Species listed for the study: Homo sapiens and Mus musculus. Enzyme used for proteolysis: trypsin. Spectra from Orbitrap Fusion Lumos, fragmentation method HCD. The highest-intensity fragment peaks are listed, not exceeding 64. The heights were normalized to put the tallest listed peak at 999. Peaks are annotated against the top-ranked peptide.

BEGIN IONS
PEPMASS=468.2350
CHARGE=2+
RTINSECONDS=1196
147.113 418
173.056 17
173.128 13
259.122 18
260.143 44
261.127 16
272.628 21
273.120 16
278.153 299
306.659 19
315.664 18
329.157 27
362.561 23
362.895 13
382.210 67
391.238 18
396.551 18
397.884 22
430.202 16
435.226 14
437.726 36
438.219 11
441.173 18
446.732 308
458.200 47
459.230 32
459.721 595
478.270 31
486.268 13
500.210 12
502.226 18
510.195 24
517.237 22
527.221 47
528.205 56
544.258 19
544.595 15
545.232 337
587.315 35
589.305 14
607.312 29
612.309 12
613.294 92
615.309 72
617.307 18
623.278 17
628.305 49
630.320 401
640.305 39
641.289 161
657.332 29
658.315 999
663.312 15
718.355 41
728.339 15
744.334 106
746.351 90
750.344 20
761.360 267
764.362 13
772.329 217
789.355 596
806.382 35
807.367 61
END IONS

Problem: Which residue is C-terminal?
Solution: That is lysine (K).

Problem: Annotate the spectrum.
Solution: 147.113 y1, 173.056 b1, 260.143 y2-H2O, 261.127 y2-NH3, 273.120 b4++, 278.153 y2, 329.157 b2, 382.210 y6++, 391.238 y3, 430.202 a3, 441.173 b3-NH3, 458.200 b3, 459.230 p-H2O++, 459.721 p-NH3++, 478.270 y4, 486.268 int. RESI, 517.237 a4, 527.221 b4-H2O, 528.205 b4-NH3, 545.232 b4, 589.305 y5-H2O, 607.312 y5, 630.320 a5, 640.305 b5-H2O, 641.289 b5-NH3, 658.315 b5, 761.360 a6, 772.329 b6-NH3, 789.355 b6

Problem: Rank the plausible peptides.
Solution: (+43.01)-ERESIMK 0.85

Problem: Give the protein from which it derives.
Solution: Eukaryotic initiation factor 4A-III (EIF4A3, P38919, Homo sapiens), residues 315 to 321; number of other genes with the same peptide: 3.

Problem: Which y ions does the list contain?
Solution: y1, y2, y3, y4, y5 and y6.